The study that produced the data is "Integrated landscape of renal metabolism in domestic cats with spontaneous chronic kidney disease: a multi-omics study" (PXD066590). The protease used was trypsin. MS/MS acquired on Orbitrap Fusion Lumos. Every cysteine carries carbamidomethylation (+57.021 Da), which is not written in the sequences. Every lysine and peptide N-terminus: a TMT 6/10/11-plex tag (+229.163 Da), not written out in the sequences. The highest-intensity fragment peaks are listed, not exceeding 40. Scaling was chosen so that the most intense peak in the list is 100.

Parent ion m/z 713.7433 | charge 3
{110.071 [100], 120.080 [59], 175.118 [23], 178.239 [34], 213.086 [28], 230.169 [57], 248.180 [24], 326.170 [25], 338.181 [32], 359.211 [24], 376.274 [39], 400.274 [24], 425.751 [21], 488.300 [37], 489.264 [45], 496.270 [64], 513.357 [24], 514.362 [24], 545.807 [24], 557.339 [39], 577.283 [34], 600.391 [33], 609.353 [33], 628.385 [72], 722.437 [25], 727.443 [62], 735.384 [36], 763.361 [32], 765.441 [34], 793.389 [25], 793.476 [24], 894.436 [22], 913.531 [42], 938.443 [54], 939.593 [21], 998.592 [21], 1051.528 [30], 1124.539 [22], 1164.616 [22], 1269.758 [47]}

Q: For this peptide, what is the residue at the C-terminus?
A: Arginine [R].

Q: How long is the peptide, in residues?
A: It contains 19 residues.

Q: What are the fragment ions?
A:
ion	m/z
y1+	175.118
y5+	557.339
y7+	727.443
y10+	998.592
b1+	359.211
b2+	496.270
b3+	609.353
b4+	722.437
b5+	793.476
b6++	425.751
imm H	110.071
imm F	120.080
tag ion	230.169

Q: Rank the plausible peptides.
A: EHLLAGFGSGTLGLPALTR [99%]
Looks chimeric with: LDGLHPDLIYNVSWNR (3+, m/z 714.38): b4+ 628.385, b5+ 765.441, y7+ 938.443, y8+ 1051.528, y9+ 1164.616